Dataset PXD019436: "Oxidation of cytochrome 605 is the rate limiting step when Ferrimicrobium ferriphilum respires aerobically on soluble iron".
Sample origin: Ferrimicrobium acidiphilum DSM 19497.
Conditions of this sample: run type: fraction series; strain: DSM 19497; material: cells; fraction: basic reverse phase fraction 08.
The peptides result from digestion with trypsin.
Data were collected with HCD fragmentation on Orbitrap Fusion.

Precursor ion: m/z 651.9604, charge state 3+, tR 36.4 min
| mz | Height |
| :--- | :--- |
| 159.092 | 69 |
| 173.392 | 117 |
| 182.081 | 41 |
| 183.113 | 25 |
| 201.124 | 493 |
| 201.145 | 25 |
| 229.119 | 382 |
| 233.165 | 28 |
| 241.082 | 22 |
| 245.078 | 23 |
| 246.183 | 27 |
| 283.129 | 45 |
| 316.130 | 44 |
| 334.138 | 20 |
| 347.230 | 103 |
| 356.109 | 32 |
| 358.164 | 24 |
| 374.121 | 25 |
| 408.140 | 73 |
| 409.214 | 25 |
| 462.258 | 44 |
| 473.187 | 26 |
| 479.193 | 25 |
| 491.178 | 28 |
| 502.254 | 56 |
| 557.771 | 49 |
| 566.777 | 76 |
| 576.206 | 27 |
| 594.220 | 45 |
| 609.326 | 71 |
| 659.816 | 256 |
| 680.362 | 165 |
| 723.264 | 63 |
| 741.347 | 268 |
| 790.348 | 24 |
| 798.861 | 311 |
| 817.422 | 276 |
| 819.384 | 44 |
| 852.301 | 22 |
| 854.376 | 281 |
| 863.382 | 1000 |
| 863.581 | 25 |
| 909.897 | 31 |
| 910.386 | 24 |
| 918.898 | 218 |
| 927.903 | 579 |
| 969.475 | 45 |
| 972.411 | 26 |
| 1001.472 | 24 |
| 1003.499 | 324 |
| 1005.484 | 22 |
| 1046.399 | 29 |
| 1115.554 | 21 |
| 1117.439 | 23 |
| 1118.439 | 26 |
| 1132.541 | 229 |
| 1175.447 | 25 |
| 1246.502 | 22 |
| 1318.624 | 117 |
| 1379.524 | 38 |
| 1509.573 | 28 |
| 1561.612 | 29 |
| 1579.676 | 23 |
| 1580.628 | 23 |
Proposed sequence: VEEDYWEWHAFDTVK - 99%
PTMs: none
Molecular formula: C92H120N20O28
Precursor mass error: +0.7 ppm
Explained intensity: 86%
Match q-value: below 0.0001
Species: Ferrimicrobium acidiphilum
Neutral mass: 1952.859 Da
Peaks accounted for: 159.092 imm. W; 201.124 a2; 229.119 b2; 245.078 ED internal; 246.183 y2; 316.130 WE internal; 334.138 AFD internal; 347.230 y3; 356.109 EED-H2O internal; 358.164 b3; 374.121 EED internal; 408.140 EDY internal; 409.214 y7²⁺; 462.258 y4; 473.187 b4; 479.193 YWE internal; 502.254 y8²⁺; 557.771 y9-H2O²⁺; 566.777 y9²⁺; 594.220 EDYW internal; 609.326 y5; 659.816 y10²⁺; 680.362 y6; 741.347 y11²⁺; 790.348 y12-NH3²⁺; 798.861 y12²⁺; 817.422 y7; 854.376 y13-H2O²⁺; 863.382 y13²⁺; 918.898 y14-H2O²⁺; 927.903 y14²⁺; 1003.499 y8; 1132.541 y9; 1318.624 y10; 1579.676 y12-NH3